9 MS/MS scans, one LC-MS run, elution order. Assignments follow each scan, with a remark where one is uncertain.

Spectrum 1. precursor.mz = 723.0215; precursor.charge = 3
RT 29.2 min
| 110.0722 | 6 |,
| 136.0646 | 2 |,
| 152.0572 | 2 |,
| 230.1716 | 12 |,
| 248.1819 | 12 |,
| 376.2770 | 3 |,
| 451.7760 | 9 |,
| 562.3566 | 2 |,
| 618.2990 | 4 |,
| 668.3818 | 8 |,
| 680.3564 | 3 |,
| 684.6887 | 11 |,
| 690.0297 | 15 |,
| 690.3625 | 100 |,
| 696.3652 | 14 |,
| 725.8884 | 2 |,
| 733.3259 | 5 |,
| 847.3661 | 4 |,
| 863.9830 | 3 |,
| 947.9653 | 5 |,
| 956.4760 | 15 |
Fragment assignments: 110.0722 [imm H] | 230.1716 [intact tag] | 376.2770 [y1] | 451.7760 [y5^2+] | 562.3566 [y2] | 618.2990 [b4] | 668.3818 [y9-H3PO4^2+] | 690.0297 [p-H3PO4^3+] | 690.3625 [p-H3PO4^3+ 13C] | 725.8884 [y10-H3PO4^2+] | 733.3259 [b5] | 847.3661 [b6]
Proposed sequence: (+229.16)-DSADDNHLS(+79.97)PSRWK(+229.16) via the M+1 peak, 85%
Modifications: a TMT 6/10/11-plex tag on the N-terminus, phosphorylation on S9 and a TMT 6/10/11-plex tag on K14 | Protein: Potassium voltage-gated channel subfamily B member 2 (KCNB2, Q92953)

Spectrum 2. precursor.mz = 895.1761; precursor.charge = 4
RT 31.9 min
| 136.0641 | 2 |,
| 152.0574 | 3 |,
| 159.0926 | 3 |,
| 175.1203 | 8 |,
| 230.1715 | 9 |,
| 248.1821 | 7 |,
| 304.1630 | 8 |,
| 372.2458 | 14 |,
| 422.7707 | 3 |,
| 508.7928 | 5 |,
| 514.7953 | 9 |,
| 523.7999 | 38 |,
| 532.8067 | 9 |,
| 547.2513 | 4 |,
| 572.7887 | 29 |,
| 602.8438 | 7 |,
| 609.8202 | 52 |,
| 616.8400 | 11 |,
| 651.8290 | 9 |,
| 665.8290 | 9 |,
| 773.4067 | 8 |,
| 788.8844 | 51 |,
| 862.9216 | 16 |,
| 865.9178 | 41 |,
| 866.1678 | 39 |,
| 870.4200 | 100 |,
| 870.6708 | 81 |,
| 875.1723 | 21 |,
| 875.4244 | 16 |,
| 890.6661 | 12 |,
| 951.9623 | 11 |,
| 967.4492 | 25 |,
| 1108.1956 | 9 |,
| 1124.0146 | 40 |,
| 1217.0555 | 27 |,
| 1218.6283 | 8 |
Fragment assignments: 159.0926 [imm W] | 175.1203 [y1] | 230.1715 [intact tag] | 304.1630 [y2] | 372.2458 [b3-H3PO4^2+] | 422.7707 [b4-H3PO4^2+] | 523.7999 [b6-H3PO4^2+] | 547.2513 [y4] | 572.7887 [b6^2+] | 609.8202 [y8^2+] | 616.8400 [b7-H3PO4^2+] | 665.8290 [b7^2+] | 773.4067 [b10-H3PO4^2+] | 788.8844 [y11^2+] | 870.4200 [p-H3PO4^4+] | 870.6708 [p-H3PO4^4+ 13C] | 890.6661 [p-NH3^4+] | 951.9623 [b13-H3PO4^2+] | 967.4492 [y14^2+] | 1124.0146 [y17^2+] | 1217.0555 [y18^2+] | 1218.6283 [y8]
Proposed sequence: (+229.16)-K(+229.16)SS(+79.97)TSDWPTDNQDGWDGK(+229.16)QENEER via the M+1 peak, 45%; or (+229.16)-K(+229.16)S(+79.97)STSDWPTDNQDGWDGK(+229.16)QENEER via the M+1 peak, 35%
Protein: Histone acetyltransferase KAT6A (KAT6A, Q92794)

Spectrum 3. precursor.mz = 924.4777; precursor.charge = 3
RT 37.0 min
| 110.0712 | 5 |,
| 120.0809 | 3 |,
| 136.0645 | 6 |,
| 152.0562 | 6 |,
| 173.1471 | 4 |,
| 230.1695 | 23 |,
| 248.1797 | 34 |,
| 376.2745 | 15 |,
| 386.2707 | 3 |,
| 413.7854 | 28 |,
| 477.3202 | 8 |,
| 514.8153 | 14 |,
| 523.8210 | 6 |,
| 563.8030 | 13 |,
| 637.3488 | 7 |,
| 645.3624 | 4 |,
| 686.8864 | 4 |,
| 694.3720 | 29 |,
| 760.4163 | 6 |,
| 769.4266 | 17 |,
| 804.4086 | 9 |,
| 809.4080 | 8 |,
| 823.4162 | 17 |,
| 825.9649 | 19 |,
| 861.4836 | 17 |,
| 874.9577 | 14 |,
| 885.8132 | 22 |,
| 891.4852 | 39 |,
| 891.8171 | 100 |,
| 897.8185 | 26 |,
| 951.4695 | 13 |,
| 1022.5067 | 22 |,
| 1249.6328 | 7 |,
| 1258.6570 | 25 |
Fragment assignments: 120.0809 [imm F] | 230.1695 [intact tag] | 376.2745 [y1] | 386.2707 [b1] | 413.7854 [b3-H3PO4^2+] | 477.3202 [y2] | 514.8153 [b5-H3PO4^2+] | 563.8030 [b5^2+] | 637.3488 [y3] | 645.3624 [b7-H3PO4^2+] | 694.3720 [y4] | 769.4266 [b9-H3PO4^2+] | 809.4080 [b9-H2O^2+] | 823.4162 [y5] | 825.9649 [b10-H3PO4^2+] | 861.4836 [b11-H3PO4^2+] | 874.9577 [b10^2+] | 891.4852 [p-H3PO4^3+] | 891.8171 [p-H3PO4^3+ 13C] | 951.4695 [y6] | 1022.5067 [y7]
Proposed sequence: (+229.16)-RK(+229.16)T(+79.97)SDFNTFLAQEGC(+57.02)TK(+229.16) via the M+1 peak, 85%; or (+229.16)-RK(+229.16)TS(+79.97)DFNTFLAQEGC(+57.02)TK(+229.16) via the M+1 peak, 10%
Modifications: a TMT 6/10/11-plex tag on the N-terminus, a TMT 6/10/11-plex tag on K2, phosphorylation on T3, carbamidomethylation on C15 and a TMT 6/10/11-plex tag on K17 | Protein: Cysteine and histidine-rich domain-containing protein 1 (CHORDC1, Q9UHD1)

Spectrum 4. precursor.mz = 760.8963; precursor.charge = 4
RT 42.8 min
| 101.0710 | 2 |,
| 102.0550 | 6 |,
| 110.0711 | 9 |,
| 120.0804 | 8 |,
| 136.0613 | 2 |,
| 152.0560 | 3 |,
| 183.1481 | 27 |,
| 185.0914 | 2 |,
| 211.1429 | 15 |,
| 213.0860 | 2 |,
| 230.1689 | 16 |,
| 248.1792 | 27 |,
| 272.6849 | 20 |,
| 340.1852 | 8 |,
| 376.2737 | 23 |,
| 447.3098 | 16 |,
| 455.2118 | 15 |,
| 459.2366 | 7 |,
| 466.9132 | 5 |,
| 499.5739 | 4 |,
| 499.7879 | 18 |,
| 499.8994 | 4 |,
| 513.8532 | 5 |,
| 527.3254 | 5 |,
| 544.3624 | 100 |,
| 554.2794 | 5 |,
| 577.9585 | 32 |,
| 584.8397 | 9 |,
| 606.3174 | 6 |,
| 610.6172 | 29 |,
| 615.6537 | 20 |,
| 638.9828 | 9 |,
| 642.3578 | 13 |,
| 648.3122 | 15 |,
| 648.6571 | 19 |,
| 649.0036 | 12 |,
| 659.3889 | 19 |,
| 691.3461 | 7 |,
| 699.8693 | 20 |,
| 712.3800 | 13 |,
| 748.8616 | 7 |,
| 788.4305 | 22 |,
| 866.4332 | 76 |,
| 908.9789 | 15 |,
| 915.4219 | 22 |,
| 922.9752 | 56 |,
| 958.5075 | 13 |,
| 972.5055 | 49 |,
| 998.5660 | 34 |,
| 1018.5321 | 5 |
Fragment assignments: 102.0550 [imm E] | 120.0804 [imm F] | 183.1481 [internal PI-CO] | 185.0914 [internal DP-CO] | 211.1429 [internal PI] | 213.0860 [internal DP] | 230.1689 [intact tag] | 272.6849 [y3^2+] | 340.1852 [internal PIE] | 376.2737 [y1] | 447.3098 [y2] | 455.2118 [internal PIED] | 499.5739 [b9^3+] | 499.7879 [y7^2+] | 527.3254 [b6-H3PO4^2+] | 544.3624 [y3] | 584.8397 [b7-H3PO4^2+] | 610.6172 [b12^3+] | 642.3578 [y4-NH3] | 648.3122 [b13^3+] | 659.3889 [y4] | 691.3461 [b8^2+] | 699.8693 [b9-H3PO4^2+] | 748.8616 [b9^2+] | 788.4305 [y5] | 866.4332 [b12-H3PO4^2+] | 915.4219 [b12^2+] | 922.9752 [b13-H3PO4^2+] | 972.5055 [b14-H3PO4^2+] | 998.5660 [y7]
Proposed sequence: (+229.16)-SRGPK(+229.16)S(+79.97)DDDGFEIVPIEDPAK(+229.16) via the M+1 peak, 55%; or (+229.16)-S(+79.97)RGPK(+229.16)SDDDGFEIVPIEDPAK(+229.16) via the M+1 peak, 45%
Protein: pre-rRNA 2'-O-ribose RNA methyltransferase FTSJ3 (FTSJ3, Q8IY81)

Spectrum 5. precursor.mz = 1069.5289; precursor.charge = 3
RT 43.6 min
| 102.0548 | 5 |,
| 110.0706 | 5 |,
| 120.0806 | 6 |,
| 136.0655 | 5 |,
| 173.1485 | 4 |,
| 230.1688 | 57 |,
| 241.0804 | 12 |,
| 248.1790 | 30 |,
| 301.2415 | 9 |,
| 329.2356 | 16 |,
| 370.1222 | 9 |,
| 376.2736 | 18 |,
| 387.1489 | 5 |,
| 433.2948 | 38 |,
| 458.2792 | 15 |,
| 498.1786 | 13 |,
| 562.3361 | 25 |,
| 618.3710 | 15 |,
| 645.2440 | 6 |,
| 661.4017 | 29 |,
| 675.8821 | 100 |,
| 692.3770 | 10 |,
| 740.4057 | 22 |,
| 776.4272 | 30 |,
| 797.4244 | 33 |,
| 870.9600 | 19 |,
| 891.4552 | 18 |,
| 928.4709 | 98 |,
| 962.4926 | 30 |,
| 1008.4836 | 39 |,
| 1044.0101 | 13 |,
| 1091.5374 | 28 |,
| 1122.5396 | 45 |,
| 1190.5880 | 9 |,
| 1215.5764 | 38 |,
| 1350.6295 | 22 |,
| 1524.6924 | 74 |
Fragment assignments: 102.0548 [imm E] | 120.0806 [imm F] | 230.1688 [intact tag] | 301.2415 [a1] | 329.2356 [b1] | 376.2736 [y1] | 433.2948 [y2] | 458.2792 [b2] | 562.3361 [y3] | 618.3710 [b7^2+] | 661.4017 [y4] | 675.8821 [b8^2+] | 692.3770 [b4] | 740.4057 [b9^2+] | 776.4272 [y5] | 797.4244 [b10^2+] | 870.9600 [b11^2+] | 891.4552 [y6] | 928.4709 [b12^2+] | 962.4926 [y7] | 1008.4836 [b13^2+] | 1091.5374 [y8] | 1122.5396 [b15^2+] | 1190.5880 [y9] | 1215.5764 [b17^2+] | 1350.6295 [y10]
Proposed sequence: (+229.16)-VEYASK(+229.16)VDENFDC(+57.02)VEADDVEGK(+229.16) via the M+1 peak, 99%
Modifications: a TMT 6/10/11-plex tag on the N-terminus, a TMT 6/10/11-plex tag on K6, carbamidomethylation on C13 and a TMT 6/10/11-plex tag on K22 | Protein: Histone acetyltransferase type B catalytic subunit (HAT1, O14929)

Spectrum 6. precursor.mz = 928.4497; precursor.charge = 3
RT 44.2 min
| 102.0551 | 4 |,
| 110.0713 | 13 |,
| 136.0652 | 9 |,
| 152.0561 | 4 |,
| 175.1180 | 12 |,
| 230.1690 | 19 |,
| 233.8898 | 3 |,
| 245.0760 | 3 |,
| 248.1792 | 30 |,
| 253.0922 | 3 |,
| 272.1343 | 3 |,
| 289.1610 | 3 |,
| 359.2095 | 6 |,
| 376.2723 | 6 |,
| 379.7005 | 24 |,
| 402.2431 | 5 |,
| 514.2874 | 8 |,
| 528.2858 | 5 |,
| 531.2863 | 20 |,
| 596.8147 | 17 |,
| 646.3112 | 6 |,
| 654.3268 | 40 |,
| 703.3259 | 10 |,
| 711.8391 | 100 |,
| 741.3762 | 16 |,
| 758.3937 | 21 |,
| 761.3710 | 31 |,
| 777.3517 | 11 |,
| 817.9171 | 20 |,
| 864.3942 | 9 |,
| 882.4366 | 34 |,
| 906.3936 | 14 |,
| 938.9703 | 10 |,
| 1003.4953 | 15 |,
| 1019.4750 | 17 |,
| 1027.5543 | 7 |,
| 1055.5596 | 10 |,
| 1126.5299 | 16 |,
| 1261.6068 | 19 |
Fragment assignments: 102.0551 [imm E] | 110.0713 [imm H] | 175.1180 [y1] | 230.1690 [intact tag] | 245.0760 [internal DE] | 253.0922 [internal HD] | 272.1343 [y2-NH3] | 289.1610 [y2] | 359.2095 [b1] | 379.7005 [b4^2+] | 402.2431 [y3] | 528.2858 [b7^2+] | 531.2863 [y4] | 596.8147 [b8^2+] | 646.3112 [y5] | 654.3268 [b9^2+] | 703.3259 [b10-NH3^2+] | 711.8391 [b10^2+] | 758.3937 [b4] | 761.3710 [b11^2+] | 777.3517 [y6] | 817.9171 [b12^2+] | 864.3942 [y14^2+] | 882.4366 [b13^2+] | 906.3936 [y7] | 938.9703 [b14^2+] | 1003.4953 [b15^2+] | 1019.4750 [y8] | 1055.5596 [b7] | 1126.5299 [b17^2+] | 1261.6068 [y10]
Proposed sequence: (+229.16)-EQRDPTVHDDVLELEMDELNR via the M+1 peak, 99%
Modifications: a TMT 6/10/11-plex tag on the N-terminus | Protein: DNA-dependent protein kinase catalytic subunit (PRKDC, P78527)

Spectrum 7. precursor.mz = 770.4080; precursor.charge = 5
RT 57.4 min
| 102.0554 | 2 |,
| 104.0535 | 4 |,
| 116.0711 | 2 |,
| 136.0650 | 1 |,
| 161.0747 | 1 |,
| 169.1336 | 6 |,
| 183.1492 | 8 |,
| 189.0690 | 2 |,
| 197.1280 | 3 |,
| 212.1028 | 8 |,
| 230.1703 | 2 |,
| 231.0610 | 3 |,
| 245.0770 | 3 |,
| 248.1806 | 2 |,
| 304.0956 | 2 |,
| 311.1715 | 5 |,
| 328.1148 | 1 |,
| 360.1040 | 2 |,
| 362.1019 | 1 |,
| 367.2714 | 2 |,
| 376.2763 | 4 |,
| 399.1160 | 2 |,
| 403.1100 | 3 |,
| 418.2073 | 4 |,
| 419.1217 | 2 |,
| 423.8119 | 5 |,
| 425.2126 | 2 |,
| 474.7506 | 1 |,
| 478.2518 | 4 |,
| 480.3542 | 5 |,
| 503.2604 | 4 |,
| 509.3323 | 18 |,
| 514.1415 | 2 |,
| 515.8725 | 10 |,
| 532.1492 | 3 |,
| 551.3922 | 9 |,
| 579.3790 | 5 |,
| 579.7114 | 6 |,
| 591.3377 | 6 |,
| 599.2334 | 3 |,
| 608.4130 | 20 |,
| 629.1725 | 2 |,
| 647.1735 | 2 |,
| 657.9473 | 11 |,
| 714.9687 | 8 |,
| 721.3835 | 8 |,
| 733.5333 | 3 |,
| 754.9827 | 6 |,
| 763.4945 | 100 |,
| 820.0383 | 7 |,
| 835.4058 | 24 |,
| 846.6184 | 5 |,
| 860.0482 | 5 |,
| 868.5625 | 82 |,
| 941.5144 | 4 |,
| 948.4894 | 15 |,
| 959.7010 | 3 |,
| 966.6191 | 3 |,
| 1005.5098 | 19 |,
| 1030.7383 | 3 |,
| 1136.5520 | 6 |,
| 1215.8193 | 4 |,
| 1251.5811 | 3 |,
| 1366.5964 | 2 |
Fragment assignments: 102.0554 [imm E] | 104.0535 [imm M] | 230.1703 [intact tag] | 367.2714 [y2^2+] | 376.2763 [y1] | 423.8119 [y3^2+] | 480.3542 [y4^2+] | 733.5333 [y2] | 846.6184 [y3] | 959.7010 [y4] | 1136.5520 [b8-NH3]
Proposed sequence: (+229.16)-M(+15.99)NLAIALT(+79.97)AARYGAATANYMEVVS(+79.97)LLK(+229.16)K(+229.16) via the M+1 peak, 10%; or (+229.16)-M(+15.99)NLAIALTAARYGAAT(+79.97)ANYMEVVS(+79.97)LLK(+229.16)K(+229.16) via the M+1 peak, 5%; or (+229.16)-M(+15.99)NLAIALTAARY(+79.97)GAATANYMEVVS(+79.97)LLK(+229.16)K(+229.16) via the M+1 peak, 5%; or (+229.16)-M(+15.99)NLAIALTAARYGAATANY(+79.97)MEVVS(+79.97)LLK(+229.16)K(+229.16) via the M+1 peak, 5%

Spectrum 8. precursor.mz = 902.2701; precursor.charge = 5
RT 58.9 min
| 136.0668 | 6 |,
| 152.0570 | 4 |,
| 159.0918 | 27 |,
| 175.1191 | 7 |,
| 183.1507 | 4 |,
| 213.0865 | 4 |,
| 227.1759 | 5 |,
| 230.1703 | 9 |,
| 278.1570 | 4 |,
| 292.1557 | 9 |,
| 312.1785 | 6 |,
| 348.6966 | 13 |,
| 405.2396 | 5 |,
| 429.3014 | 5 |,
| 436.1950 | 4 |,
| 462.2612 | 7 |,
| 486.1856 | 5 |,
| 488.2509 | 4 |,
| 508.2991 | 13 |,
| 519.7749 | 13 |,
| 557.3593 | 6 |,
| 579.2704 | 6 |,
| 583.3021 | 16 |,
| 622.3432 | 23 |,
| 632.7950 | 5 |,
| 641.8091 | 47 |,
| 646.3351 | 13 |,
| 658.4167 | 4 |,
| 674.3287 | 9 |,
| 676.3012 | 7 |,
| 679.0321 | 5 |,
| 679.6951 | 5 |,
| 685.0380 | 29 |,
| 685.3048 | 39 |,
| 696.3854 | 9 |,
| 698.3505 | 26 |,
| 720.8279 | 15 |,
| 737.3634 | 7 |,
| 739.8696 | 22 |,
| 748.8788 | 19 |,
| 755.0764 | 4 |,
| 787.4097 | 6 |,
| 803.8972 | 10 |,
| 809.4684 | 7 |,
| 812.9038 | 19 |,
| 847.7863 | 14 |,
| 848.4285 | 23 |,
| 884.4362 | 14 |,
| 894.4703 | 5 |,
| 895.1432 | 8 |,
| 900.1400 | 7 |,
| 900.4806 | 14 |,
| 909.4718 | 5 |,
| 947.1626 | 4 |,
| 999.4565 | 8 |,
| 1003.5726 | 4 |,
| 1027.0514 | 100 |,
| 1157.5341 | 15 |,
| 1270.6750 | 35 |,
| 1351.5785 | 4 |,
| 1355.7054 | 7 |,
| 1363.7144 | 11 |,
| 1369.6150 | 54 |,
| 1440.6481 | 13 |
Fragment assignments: 159.0918 [imm W] | 175.1191 [y1] | 213.0865 [internal PD] | 227.1759 [internal LL] | 230.1703 [intact tag] | 292.1557 [b3^2+] | 312.1785 [y2] | 348.6966 [b4^2+] | 405.2396 [b5^2+] | 429.3014 [internal AK(+229.16)] | 462.2612 [b6^2+] | 486.1856 [internal PDGTD] | 488.2509 [internal PIYGG] | 508.2991 [y4] | 519.7749 [b7^2+] | 557.3593 [internal QAK(+229.16)] | 579.2704 [y10^2+] | 583.3021 [b3] | 622.3432 [y5] | 641.8091 [b9^2+] | 674.3287 [internal PIYGGW] | 676.3012 [y12-H2O^2+] | 685.0380 [b14^3+] | 685.3048 [y12^2+] | 696.3854 [b4] | 698.3505 [b10^2+] | 720.8279 [y13^2+] | 737.3634 [y6] | 739.8696 [b11-H2O^2+] | 748.8788 [b11^2+] | 755.0764 [b16^3+] | 803.8972 [b12-H2O^2+] | 809.4684 [b5] | 812.9038 [b12^2+] | 848.4285 [b13^2+] | 884.4362 [y7] | 909.4718 [b20^3+] | 999.4565 [y8] | 1027.0514 [b14^2+] | 1157.5341 [y10] | 1270.6750 [b19^2+] | 1363.7144 [b20^2+] | 1369.6150 [y12] | 1440.6481 [y13]
Proposed sequence: (+229.16)-ESHLLNDEDLTQAK(+229.16)PIYGGWLLLAPDGTDFDNPVHR via the M+2 peak, 99%
Modifications: a TMT 6/10/11-plex tag on the N-terminus and a TMT 6/10/11-plex tag on K14 | Protein: Myosin phosphatase Rho-interacting protein (MPRIP, Q6WCQ1)

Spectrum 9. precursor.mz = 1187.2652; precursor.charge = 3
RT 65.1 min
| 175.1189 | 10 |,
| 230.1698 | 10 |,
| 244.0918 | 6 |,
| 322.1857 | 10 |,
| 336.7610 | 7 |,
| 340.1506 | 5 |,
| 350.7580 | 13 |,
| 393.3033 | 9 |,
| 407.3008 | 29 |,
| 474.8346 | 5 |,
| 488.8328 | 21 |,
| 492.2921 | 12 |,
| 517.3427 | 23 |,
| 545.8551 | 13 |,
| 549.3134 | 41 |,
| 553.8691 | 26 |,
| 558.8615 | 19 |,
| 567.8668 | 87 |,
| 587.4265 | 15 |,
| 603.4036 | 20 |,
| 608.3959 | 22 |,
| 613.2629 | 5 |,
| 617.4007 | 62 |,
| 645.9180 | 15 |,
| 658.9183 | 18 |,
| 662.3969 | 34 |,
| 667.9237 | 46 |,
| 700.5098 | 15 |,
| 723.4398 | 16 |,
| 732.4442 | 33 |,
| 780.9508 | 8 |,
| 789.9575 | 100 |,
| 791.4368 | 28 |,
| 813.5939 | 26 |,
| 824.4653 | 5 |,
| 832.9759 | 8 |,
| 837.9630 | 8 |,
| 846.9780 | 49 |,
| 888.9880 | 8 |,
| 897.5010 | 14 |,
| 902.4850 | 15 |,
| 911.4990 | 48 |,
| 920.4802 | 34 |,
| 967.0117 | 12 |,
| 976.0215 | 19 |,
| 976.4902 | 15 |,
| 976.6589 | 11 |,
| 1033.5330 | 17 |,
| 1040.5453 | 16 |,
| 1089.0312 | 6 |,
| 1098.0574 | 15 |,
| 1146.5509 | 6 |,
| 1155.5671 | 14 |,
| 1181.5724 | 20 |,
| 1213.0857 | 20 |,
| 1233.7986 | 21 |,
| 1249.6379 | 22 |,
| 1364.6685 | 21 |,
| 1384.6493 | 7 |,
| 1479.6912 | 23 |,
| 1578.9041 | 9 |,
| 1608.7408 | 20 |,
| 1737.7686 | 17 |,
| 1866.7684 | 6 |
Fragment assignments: 175.1189 [y1] | 230.1698 [intact tag] | 244.0918 [internal NE] | 322.1857 [y2] | 350.7580 [b2^2+] | 407.3008 [b3^2+] | 488.8328 [b4^2+] | 492.2921 [y4] | 517.3427 [b5^2+] | 549.3134 [y5] | 558.8615 [b6-H2O^2+] | 567.8668 [b6^2+] | 587.4265 [b1] | 608.3959 [b7-H2O^2+] | 617.4007 [b7^2+] | 658.9183 [b8-H2O^2+] | 662.3969 [y6] | 667.9237 [b8^2+] | 700.5098 [b2] | 723.4398 [b9-H2O^2+] | 732.4442 [b9^2+] | 780.9508 [b10-H2O^2+] | 789.9575 [b10^2+] | 791.4368 [y7] | 813.5939 [b3] | 846.9780 [b11^2+] | 911.4990 [b12^2+] | 920.4802 [y8] | 967.0117 [b13-H2O^2+] | 976.0215 [b13^2+] | 976.6589 [b4] | 1040.5453 [b14^2+] | 1098.0574 [b15^2+] | 1155.5671 [b16^2+] | 1213.0857 [b17^2+] | 1233.7986 [b7] | 1249.6379 [y11] | 1364.6685 [y12] | 1479.6912 [y13] | 1578.9041 [b10] | 1608.7408 [y14] | 1737.7686 [y15]
Proposed sequence: (+229.16)-K(+229.16)LIYGTVTEDNEEEDDDTLEELGGLFR via the M+1 peak, 99%
Modifications: a TMT 6/10/11-plex tag on the N-terminus and a TMT 6/10/11-plex tag on K1 | Protein: Ribosome biogenesis protein BMS1 homolog (BMS1, Q14692)

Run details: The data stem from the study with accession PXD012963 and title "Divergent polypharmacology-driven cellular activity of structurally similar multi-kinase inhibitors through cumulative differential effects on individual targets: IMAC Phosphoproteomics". Origin (species): Homo sapiens. Sample conditions: strain: NCI-H1155; material: cells; health: lung cancer cell line; dose: 1 µM; time: 3 h; extract: IMAC phosphopeptide enrichment; tmt channels: DMSO vehicle, foretinib, cabozantinib (duplicates each). The peptides result from digestion with trypsin. Analysis was carried out on Q Exactive.